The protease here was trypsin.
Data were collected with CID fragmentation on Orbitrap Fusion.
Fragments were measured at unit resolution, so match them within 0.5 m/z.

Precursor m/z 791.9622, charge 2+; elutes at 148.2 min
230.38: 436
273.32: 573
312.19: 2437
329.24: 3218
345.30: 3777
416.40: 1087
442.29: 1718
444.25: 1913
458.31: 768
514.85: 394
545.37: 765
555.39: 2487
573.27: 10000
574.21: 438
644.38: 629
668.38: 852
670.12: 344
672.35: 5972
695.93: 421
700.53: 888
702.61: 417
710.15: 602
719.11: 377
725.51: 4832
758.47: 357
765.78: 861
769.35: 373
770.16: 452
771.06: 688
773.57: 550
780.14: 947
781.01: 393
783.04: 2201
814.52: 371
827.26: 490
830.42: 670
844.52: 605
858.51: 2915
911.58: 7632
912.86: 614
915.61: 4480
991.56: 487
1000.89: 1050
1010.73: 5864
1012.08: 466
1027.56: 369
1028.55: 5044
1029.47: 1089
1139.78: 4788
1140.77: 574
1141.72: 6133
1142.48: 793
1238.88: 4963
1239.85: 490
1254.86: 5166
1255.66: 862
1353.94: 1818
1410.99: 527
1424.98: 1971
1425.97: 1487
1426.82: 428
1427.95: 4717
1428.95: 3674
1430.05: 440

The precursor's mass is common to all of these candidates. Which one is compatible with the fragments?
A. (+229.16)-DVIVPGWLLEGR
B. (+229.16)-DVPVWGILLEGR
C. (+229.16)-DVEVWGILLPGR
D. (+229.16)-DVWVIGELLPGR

C, that is, (+229.16)-DVEVWGILLPGR.

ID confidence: firm, 99%
Peak annotations: 329.24 y3, 442.29 y4, 668.38 y6, 725.51 y7, 911.58 y8, 1010.73 y9, 1139.78 y10, 1238.88 y11, 345.30 b1, 444.25 b2, 573.27 b3, 672.35 b4, 858.51 b5, 915.61 b6, 1028.55 b7, 1141.72 b8, 1254.86 b9, 312.19 y3-NH3, 416.40 a2, 545.37 a3, 644.38 a4, 830.42 a5, 555.39 y5 or b3-H2O, 783.04 parent-H2O++, 574.21 b3 isotope, 1029.47 b7 isotope, 1140.77 y10 isotope, 1239.85 y11 isotope